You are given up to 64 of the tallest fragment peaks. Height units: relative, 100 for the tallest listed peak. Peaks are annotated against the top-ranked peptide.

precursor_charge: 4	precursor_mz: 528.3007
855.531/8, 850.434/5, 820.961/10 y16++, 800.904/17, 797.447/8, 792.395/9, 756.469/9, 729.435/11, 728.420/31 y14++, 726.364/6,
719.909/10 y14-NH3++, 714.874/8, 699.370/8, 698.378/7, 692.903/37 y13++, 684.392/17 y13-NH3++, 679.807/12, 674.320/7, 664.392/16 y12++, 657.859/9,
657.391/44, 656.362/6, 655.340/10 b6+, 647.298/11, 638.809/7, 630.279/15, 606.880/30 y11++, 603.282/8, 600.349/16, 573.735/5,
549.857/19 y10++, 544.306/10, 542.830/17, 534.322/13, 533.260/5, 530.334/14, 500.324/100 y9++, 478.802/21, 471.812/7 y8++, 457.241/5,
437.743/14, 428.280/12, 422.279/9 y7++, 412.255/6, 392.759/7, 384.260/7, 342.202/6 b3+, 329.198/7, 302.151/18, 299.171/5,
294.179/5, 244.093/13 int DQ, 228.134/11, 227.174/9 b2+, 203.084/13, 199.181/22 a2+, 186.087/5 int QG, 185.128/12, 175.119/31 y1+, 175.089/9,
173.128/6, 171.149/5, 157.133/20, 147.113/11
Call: LLDQGQAGDNVGVLLRGTKR [firm, 99%]
PTMs: none
Chemical formula: C89H156N30O29
Monoisotopic mass: 2109.1654 Da
Share of listed intensity explained: 44%
Bonds covered: 12 of 19
Taxon: Caulobacter vibrioides
Observed mass: 2109.174 Da

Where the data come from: The material is from Caulobacter vibrioides NA1000. Experimental condition: strain: NA1000; material: cells; genotype: wild type; time: exponential phase; medium: PYE; extract: SCX fraction, IMAC phosphopeptide enrichment. Proteolysis: trypsin. MS2 spectra: HCD, acquired on Q Exactive.